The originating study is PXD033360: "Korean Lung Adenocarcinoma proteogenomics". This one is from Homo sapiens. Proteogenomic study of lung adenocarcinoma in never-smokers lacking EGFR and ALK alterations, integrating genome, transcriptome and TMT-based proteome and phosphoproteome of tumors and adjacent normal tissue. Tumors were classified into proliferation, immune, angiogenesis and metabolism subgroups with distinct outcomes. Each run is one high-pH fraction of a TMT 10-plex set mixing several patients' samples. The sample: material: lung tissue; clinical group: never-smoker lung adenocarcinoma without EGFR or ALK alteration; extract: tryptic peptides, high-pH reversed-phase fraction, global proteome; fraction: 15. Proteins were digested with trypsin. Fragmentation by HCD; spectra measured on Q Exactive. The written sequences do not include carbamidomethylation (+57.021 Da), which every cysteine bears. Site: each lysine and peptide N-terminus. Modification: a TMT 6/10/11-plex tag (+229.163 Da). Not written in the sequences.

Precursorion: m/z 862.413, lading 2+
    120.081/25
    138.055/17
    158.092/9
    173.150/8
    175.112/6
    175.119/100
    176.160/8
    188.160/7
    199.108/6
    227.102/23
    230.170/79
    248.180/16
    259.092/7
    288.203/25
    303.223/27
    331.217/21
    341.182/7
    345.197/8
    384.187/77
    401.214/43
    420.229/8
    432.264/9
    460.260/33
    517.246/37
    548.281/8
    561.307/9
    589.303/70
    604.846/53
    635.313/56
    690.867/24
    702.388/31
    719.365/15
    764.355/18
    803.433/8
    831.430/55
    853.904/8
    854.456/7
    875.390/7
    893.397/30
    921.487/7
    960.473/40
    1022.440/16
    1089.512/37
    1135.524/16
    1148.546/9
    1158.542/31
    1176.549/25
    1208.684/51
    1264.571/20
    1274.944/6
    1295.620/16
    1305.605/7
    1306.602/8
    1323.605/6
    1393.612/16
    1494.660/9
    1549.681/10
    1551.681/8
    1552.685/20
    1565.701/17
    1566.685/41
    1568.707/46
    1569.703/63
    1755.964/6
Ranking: {"TEELEEESFPER": "confident"}
Mods: only the fixed ones | Calculated monoisotopic mass: 1722.8151 Da | Explained intensity: 66% | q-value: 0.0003 | Order not shown by the fragments: P10-E11
Identified fragments:
immonium F	120.081
y1-NH3	158.092
y1	175.119
PE-CO internal	199.108
PE internal	227.102
intact tag	230.170
EE internal	259.092
a1	303.223
b1	331.217
y3-NH3	384.187
y3	401.214
a2	432.264
b2	460.260
y4	548.281
a3	561.307
b3	589.303
y5	635.313
b4	702.388
y6	764.355
a5	803.433
b5	831.430
precursor-NH3++	853.904
y7-H2O	875.390
y7	893.397
b6	960.473
y8	1022.440
b7	1089.512
y9	1135.524
a8	1148.546
b8-H2O	1158.542
b8	1176.549
y10	1264.571
a9	1295.620
b9-H2O	1305.605
b9-H2O isotope	1306.602
b9	1323.605
y11	1393.612